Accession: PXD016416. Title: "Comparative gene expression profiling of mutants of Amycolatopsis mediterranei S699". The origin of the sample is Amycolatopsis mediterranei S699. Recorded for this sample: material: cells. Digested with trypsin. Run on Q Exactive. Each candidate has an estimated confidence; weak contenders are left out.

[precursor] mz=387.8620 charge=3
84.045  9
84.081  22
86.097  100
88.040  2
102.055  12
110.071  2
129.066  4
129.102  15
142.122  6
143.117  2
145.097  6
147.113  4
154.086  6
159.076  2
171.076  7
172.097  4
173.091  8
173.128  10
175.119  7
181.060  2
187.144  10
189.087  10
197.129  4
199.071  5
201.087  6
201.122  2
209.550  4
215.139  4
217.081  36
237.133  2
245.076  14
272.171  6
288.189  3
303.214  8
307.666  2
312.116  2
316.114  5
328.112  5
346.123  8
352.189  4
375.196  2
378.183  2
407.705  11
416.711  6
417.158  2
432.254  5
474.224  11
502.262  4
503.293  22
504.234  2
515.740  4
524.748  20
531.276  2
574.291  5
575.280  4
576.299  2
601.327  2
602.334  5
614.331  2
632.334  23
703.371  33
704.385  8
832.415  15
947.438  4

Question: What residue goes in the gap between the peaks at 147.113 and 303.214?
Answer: The two peaks differ by 156.101; this matches arginine (R), residue mass 156.101.

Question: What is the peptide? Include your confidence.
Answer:
1. ITDEAEAERK - 0.99

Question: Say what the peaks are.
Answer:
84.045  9 [imm E-18]
84.081  22 [imm K-17]
86.097  100 [imm L/I]
88.040  2 [imm D]
102.055  12 [imm E]
110.071  2 [?]
129.066  4 [?]
129.102  15 [y1-18]
142.122  6 [?]
143.117  2 [?]
145.097  6 [?]
147.113  4 [y1]
154.086  6 [?]
159.076  2 [?]
171.076  7 [?]
172.097  4 [?]
173.091  8 [EA-28 internal]
173.128  10 [?]
175.119  7 [?]
181.060  2 [?]
187.144  10 [a2]
189.087  10 [TD-28 internal]
197.129  4 [b2-18]
199.071  5 [TD-18 internal]
201.087  6 [EA internal]
201.122  2 [?]
209.550  4 [?]
215.139  4 [b2]
217.081  36 [TD internal]
237.133  2 [?]
245.076  14 [DE internal]
272.171  6 [?]
288.189  3 [?]
303.214  8 [y2]
307.666  2 [y5-18(2+)]
312.116  2 [?]
316.114  5 [DEA internal]
328.112  5 [TDE-18 internal]
346.123  8 [TDE internal]
352.189  4 [y6(2+)]
375.196  2 [?]
378.183  2 [?]
407.705  11 [y7-18(2+)]
416.711  6 [y7(2+)]
417.158  2 [TDEA internal]
432.254  5 [y3]
474.224  11 [y8(2+)]
502.262  4 [?]
503.293  22 [y4]
504.234  2 [?]
515.740  4 [y9-18(2+)]
524.748  20 [y9(2+)]
531.276  2 [?]
574.291  5 [?]
575.280  4 [?]
576.299  2 [?]
601.327  2 [?]
602.334  5 [?]
614.331  2 [?]
632.334  23 [y5]
703.371  33 [y6]
704.385  8 [?]
832.415  15 [y7]
947.438  4 [y8]